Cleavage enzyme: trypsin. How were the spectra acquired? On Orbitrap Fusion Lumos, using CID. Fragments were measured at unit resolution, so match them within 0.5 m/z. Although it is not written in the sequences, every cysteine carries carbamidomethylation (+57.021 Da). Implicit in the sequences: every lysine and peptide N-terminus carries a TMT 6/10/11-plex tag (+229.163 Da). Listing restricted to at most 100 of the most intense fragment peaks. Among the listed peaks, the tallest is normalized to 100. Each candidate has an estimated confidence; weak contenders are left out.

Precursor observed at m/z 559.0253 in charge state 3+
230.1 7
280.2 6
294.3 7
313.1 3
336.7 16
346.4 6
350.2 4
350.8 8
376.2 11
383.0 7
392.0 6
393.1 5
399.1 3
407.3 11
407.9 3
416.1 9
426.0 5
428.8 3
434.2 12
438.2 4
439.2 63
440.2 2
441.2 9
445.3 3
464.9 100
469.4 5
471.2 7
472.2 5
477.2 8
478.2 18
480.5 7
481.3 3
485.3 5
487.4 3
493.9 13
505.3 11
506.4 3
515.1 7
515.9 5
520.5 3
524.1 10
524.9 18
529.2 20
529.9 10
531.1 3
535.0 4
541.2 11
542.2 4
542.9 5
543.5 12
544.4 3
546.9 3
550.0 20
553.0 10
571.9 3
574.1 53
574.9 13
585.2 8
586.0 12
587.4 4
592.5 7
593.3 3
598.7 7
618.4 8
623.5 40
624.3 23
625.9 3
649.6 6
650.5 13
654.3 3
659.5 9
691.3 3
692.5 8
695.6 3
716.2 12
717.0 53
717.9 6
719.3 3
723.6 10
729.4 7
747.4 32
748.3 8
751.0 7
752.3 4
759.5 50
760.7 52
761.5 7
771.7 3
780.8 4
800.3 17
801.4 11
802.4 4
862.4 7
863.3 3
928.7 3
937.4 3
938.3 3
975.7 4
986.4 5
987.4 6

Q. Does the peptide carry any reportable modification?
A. The answer is no.

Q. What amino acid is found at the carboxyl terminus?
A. The residue is lysine (K).

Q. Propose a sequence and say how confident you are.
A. KILDELEK - secure, 99%

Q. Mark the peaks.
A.
- 464.9: b4++
- 747.4: y4+
- 529.2: b5++
- 650.5: b7++
- 586.0: b6++
- 505.3: y2+
- 376.2: y1+
- 407.3: b3++
- 350.8: b2++
- 618.4: y3+
- 748.3: y4+ M+1
- 587.4: b1+
- 975.7: y6+
- 928.7: b4+
- 506.4: y2+ M+1

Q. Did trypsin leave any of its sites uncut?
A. After K1; 1 in total.